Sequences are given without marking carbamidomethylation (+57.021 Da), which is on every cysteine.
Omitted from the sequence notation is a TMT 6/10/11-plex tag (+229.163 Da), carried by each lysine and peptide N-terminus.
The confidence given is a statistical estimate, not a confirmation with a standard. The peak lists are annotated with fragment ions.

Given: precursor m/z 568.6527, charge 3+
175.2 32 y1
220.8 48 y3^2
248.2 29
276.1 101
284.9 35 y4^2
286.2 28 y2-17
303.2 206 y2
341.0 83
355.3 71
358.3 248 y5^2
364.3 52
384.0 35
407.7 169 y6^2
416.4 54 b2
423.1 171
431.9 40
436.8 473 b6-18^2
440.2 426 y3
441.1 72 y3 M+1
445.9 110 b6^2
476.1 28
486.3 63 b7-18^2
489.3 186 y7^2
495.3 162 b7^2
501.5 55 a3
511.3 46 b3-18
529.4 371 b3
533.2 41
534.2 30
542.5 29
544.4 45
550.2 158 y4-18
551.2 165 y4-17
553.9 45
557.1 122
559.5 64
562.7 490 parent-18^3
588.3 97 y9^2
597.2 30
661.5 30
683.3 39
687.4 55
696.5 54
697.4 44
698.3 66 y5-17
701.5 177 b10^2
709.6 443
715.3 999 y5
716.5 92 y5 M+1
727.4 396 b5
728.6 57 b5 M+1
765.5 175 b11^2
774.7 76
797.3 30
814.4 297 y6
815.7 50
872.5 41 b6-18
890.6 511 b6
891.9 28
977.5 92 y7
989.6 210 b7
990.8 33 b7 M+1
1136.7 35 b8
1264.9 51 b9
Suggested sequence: VSLPTYVFQHQR (0.99)
Bond coverage: 9 of 11
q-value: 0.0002
Protein match: Narbonolide/10-deoxymethynolide synthase PikA1 (PAPYR_8948, A0ABQ8U9J5)
Protein positions: 10180-10191
Order not shown by the fragments: V1-S2, P4-T5

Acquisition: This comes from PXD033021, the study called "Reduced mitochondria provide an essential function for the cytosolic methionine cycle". This sample is of Paratrimastix pyriformis origin. Protease: trypsin. Instrument and fragmentation method: Orbitrap Fusion, CID. Low-resolution MS/MS; allow 0.5 m/z on fragment masses.